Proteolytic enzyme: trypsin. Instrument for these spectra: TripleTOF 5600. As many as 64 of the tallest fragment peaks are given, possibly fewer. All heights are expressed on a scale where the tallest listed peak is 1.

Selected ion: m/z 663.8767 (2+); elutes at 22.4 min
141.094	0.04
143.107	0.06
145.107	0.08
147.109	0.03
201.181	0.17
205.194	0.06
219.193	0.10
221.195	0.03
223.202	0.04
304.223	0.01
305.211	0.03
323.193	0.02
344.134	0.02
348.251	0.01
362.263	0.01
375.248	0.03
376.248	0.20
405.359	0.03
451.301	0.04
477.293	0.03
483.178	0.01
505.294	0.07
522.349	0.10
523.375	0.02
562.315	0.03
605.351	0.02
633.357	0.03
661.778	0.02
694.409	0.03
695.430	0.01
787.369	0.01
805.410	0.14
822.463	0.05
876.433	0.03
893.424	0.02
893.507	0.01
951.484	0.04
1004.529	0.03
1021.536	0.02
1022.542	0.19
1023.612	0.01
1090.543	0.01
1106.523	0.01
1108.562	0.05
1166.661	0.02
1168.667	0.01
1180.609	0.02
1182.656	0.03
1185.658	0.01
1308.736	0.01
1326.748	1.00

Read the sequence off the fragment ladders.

The uncharged mass of the precursor at m/z 663.8767 (2+) is 1325.739 Da.

Starting from water plus a proton (19.018), the y series reads from the C-terminus:
y2 522.349: +503.331 = a gap (could be A + K(+304.21), in either order)
y4 694.409: +172.060 = a gap (could be D + G, in either order)
y? 822.463: +128.054 = a gap (could be Q, or A + G, in either order)
Final y -> MH+: 504.28 = a gap (could be A + E, after taking off the terminal +304.21, in either order)

The b ions, taken from the N-terminus, build up from a proton (1.007):
b1 376.248: +375.241 = A with the terminal +304.21
b2 505.294: +129.046 = E
b3 562.315: +57.021 = G
b4 633.357: +71.042 = A
b6 805.410: +172.053 = a gap (could be D + G, in either order)
b7 876.433: +71.023 = A
Difference between MH+ less water and the last b ion: 432.30 = K(+304.21)

So far the sequence reads (itraq8)-AEGA{172.053}AK(itraq8), with masses in place of the unread parts.

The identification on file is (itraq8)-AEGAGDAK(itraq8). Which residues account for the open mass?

172.053: GD, 172.048 by calculation
The whole peptide comes to 1325.740 Da, against 1325.739 measured.

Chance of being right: 0.98
Peaks accounted for:
1326.75,precursor
376.25,b1
805.41,b6
522.35,y2
505.29,b2
822.46,y6
305.21,whole tag
633.36,b4
562.32,b3
876.43,b7
477.29,a2
694.41,y4
348.25,a1